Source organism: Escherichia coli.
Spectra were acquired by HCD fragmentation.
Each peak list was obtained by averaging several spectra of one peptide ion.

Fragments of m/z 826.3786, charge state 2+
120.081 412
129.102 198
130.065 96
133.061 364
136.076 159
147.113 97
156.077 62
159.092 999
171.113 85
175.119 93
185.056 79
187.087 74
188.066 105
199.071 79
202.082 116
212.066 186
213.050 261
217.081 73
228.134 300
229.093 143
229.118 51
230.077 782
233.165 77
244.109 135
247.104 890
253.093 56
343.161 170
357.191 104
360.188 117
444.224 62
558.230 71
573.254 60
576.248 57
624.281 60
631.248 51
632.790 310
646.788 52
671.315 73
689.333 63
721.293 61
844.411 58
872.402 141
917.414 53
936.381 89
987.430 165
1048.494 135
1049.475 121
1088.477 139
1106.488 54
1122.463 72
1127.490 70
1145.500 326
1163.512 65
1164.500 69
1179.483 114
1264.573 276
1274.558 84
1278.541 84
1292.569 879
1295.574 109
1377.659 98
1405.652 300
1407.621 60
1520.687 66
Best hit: LGWSQYHDTGFINN, 0.99
Mods: none
Formula: C75H102N20O23
Monoisotopic mass: 1650.7427 Da
Annotated peaks: y1 at 133.061, y2 at 247.104, y3 at 360.188, y8 at 917.414, y11 at 1295.574, b2 at 171.113, b3 at 357.191, b4 at 444.224, b7 at 872.402, b8 at 987.430, b9 at 1088.477, b10 at 1145.500, b10(2+) at 573.254, b11 at 1292.569, b11(2+) at 646.788, b12 at 1405.652, y2-18 at 229.093, y2-17 at 230.077, y3-17 at 343.161, y11-17 at 1278.541, b10-18 at 1127.490, b11-18 at 1274.558, a7 at 844.411, a11 at 1264.573, a12 at 1377.659, internal DT-18 at 199.071, internal DT at 217.081, internal IN at 228.134, internal GW at 244.109, internal HD at 253.093, imm. F at 120.081, imm. Y at 136.076, imm. W at 159.092